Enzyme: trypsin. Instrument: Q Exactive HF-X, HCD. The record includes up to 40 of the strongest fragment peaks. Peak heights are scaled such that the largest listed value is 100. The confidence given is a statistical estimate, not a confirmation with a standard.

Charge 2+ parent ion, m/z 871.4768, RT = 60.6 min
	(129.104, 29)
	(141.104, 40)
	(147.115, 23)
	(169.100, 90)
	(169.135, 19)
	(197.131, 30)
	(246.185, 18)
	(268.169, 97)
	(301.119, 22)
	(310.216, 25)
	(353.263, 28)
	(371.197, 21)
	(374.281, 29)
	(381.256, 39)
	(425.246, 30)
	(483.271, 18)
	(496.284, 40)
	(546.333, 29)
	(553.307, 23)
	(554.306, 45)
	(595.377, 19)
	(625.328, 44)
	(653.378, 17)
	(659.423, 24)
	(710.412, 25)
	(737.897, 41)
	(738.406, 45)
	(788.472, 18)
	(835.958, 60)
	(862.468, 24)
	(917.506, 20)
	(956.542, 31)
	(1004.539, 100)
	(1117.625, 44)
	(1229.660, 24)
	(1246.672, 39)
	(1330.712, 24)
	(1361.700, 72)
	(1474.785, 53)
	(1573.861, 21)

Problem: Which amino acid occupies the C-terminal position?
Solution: The residue is lysine (K).

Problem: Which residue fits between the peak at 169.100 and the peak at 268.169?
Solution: The two peaks differ by 99.069; this matches valine (V), residue mass 99.068.

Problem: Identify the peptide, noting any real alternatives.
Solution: APVLDEISEELGDKVK
Probability: 0.99

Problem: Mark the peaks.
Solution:
1004.539 → y9
268.169 → b3
169.100 → b2
1361.700 → y12
835.958 → y15++
1474.785 → y13
1117.625 → y10
625.328 → b6
737.897 → y13++
496.284 → b5
141.104 → a2
381.256 → b4
1246.672 → y11
197.131 → int(PV)
425.246 → int(PVLD)
374.281 → y3
546.333 → y5
129.104 → y1-H2O
353.263 → a4
310.216 → int(PVL)
659.423 → y6
862.468 → prec-H2O++
147.115 → y1
1573.861 → y14
917.506 → y8
169.135 → int(PV-CO)
246.185 → y2

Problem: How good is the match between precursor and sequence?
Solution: A theoretical m/z of 871.4645 puts the error at +14.1 ppm.